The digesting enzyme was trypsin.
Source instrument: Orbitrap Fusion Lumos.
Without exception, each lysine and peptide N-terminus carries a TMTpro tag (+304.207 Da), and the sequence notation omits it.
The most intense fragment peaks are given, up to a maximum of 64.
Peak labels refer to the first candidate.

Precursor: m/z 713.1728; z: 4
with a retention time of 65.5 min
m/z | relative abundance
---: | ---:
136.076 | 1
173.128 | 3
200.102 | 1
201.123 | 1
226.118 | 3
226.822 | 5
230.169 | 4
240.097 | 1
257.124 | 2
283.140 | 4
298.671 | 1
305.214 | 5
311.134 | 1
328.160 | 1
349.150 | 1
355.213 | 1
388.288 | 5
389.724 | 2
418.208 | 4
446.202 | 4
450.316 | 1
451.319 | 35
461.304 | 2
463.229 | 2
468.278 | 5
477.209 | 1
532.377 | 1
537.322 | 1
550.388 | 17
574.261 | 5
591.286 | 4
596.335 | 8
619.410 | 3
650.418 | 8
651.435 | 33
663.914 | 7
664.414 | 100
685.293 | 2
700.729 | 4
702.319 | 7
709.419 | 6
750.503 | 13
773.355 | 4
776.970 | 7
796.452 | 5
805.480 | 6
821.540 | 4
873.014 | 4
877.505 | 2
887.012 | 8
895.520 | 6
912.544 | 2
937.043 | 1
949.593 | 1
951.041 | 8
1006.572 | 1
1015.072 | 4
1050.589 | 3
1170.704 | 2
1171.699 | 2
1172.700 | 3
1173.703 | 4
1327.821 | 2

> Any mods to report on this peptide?
No reportable modification.

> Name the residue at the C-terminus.
Residue: lysine (K).

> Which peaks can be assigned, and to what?
y1 = 451.319 | y2 = 550.388 | y3 = 651.435 | y4 = 750.503 | y5 = 821.540 | y6 = 949.593 | b1 = 468.278 | b2 = 596.335 | b3 = 709.419 | b4 = 796.452 | b5 = 895.520 | b6 = 1327.821 | b6^2 = 664.414 | b8^2 = 776.970 | b9^2 = 805.480 | b10^2 = 887.012 | b11^2 = 951.041 | b12^2 = 1015.072 | b13^2 = 1050.589 | y2-H2O = 532.377 | b5-H2O = 877.505 | int(IS-CO) = 173.128 | int(QA) = 200.102 | int(IS) = 201.123 | int(PQ) = 226.118 | int(QQ) = 257.124 | int(PQG) = 283.140 | int(QQA) = 328.160 | int(QGY) = 349.150 | int(PQGY) = 446.202 | int(QGYQ) = 477.209 | int(PQGYQ) = 574.261 | int(SVK) = 619.410 | int(PQGYQQ) = 702.319 | Imm-Y = 136.076 | whole tag = 305.214

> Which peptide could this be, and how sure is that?
1. YQISVKPQGYQQAVTVK [high, 99%]

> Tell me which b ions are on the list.
b1, b2, b3, b4, b5, b6, b8, b9, b10, b11, b12 and b13.